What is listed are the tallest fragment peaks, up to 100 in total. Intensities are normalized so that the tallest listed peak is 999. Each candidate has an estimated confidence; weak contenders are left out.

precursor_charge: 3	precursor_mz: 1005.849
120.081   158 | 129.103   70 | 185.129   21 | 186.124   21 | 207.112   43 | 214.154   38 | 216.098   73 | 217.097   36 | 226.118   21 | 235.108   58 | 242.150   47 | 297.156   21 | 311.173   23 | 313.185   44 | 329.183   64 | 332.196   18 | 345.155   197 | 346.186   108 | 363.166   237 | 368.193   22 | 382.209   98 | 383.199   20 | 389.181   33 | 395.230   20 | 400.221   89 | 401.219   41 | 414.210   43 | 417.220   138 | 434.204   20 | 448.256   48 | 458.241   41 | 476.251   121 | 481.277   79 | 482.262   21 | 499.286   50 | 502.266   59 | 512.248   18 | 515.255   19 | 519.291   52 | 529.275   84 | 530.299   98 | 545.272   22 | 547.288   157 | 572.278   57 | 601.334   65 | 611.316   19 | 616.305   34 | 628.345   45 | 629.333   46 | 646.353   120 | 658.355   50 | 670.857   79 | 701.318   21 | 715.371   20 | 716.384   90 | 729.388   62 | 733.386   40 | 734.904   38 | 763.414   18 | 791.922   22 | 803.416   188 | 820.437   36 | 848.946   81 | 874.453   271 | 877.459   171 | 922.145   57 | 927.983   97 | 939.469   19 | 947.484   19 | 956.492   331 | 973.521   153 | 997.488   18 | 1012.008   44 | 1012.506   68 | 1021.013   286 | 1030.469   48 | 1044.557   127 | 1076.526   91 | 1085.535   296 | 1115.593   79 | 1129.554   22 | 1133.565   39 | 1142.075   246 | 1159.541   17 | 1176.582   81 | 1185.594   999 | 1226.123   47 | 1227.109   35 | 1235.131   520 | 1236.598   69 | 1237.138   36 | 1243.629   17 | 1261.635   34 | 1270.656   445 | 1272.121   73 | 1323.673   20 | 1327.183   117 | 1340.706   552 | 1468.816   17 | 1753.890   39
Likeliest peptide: FSQLAVSLEEGTGGGGGKPQAAVASWLAGGGR [0.99]
Molecular formula: C131H207N39O43
Calculated mass: 3014.5210 Da
Matched intensity: 85%
Bond coverage: 26 of 31
Source protein: Glucoside xylosyltransferase 1 (GXYLT1, Q4G148)
Position in protein: 23-54
Protein's organism: Homo sapiens
Precursor neutral mass: 3014.525 Da
Fragment annotation: 120.081 = immonium F, 185.129 = internal LA, 186.124 = internal GK, 207.112 = a2, 214.154 = internal QL-28, 216.098 = internal SQ, 217.097 = b2-18, 226.118 = internal PQ, 235.108 = b2, 242.150 = internal QL, 297.156 = internal PQA, 311.173 = internal SQL-18, 313.185 = internal QLA, 329.183 = internal SQL, 345.155 = b3-18, 346.186 = y4, 363.166 = b3, 368.193 = internal PQAA, 400.221 = internal SQLA, 417.220 = y5, 448.256 = a4, 458.241 = b4-18, 476.251 = b4, 519.291 = a5, 529.275 = b5-18, 530.299 = y6, 547.288 = b5, 628.345 = b6-18, 629.333 = b6-17, 646.353 = b6, 670.857 = y14^2, 715.371 = b7-18, 716.384 = y7, 733.386 = b7, 734.904 = y15^2, 763.414 = y16^2, 791.922 = y17^2, 803.416 = y8, 820.437 = y18^2, 848.946 = y19^2, 874.453 = y9, 877.459 = y20^2, 927.983 = y21^2, 947.484 = y22-18^2, 956.492 = y22^2, 973.521 = y10, 1012.008 = y23-18^2, 1012.506 = y23-17^2, 1021.013 = y23^2, 1044.557 = y11, 1076.526 = y24-18^2, 1085.535 = y24^2, 1115.593 = y12, 1133.565 = y25-17^2, 1142.075 = y25^2, 1176.582 = y26-18^2, 1185.594 = y26^2, 1226.123 = y27-18^2, 1235.131 = y27^2, 1261.635 = y28-18^2, 1270.656 = y28^2, 1323.673 = y14-17, 1327.183 = y29^2, 1340.706 = y14

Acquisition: The biological material was derived from Homo sapiens. Fragmentation | HCD.